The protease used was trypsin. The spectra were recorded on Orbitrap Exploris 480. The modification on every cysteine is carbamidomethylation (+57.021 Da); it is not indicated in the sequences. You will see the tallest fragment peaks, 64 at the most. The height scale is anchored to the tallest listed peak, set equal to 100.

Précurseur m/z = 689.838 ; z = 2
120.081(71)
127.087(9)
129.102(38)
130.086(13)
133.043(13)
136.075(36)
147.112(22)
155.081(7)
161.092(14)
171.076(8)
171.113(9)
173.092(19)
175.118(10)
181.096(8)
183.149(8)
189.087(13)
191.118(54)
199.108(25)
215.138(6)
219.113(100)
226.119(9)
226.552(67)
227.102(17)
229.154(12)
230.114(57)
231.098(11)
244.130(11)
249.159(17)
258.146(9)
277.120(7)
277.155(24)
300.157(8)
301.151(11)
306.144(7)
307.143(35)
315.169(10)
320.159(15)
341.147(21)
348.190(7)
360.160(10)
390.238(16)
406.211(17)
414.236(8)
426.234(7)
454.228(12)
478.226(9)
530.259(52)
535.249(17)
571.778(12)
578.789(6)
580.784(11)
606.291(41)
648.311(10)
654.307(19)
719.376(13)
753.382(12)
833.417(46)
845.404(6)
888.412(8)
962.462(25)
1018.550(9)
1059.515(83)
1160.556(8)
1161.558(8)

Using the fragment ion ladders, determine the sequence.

The precursor is at m/z 689.838, its charge is 2+, and its neutral mass is 1377.661 Da.

y series, read from the C-terminus, starting from water plus a proton (19.018):
y1 147.112: +128.094 = K
y2 307.143: +160.031 = C(+57.02)
y3 406.211: +99.068 = V
y4 535.249: +129.038 = E
y5 606.291: +71.042 = A
y6 719.376: +113.085 = L/I
y7 833.417: +114.041 = N
y8 962.462: +129.045 = E
y9 1059.515: +97.053 = P
y10 1160.556: +101.041 = T
Last y -> MH+ (whole peptide): 218.11 = possibly A + F (order not shown)

b series, read from the N-terminus, starting from a proton (1.007):
b2 219.113: +218.106 = possibly A + F (order not shown)
b3 320.159: +101.046 = T

Result: {218.106}TPENLAEVCK, incomplete where a mass is shown. Each L may be isoleucine.

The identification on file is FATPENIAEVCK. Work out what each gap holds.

218.106 Da is FA, whose residues add up to 218.106.
Whole peptide: calculated 1377.660 Da, measured 1377.661.

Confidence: 99%
Ion assignments: 120.081 [imm F]; 129.102 [y1-H2O]; 130.086 [y1-NH3]; 133.043 [imm C(cam)]; 147.112 [y1]; 155.081 [AT-H2O internal]; 171.113 [TP-CO internal]; 173.092 [AT internal]; 181.096 [TP-H2O internal]; 191.118 [a2]; 199.108 [TP internal]; 219.113 [b2]; 227.102 [PE internal]; 300.157 [AEV internal]; 307.143 [y2]; 320.159 [b3]; 341.147 [PEN internal]; 406.211 [y3]; 454.228 [PENI internal]; 530.259 [y9²⁺]; 535.249 [y4]; 571.778 [y10-H2O²⁺]; 580.784 [y10²⁺]; 606.291 [y5]; 654.307 [PENIAE internal]; 719.376 [y6]; 833.417 [y7]; 962.462 [y8]; 1059.515 [y9]; 1160.556 [y10]; 1161.558 [y10 iso1]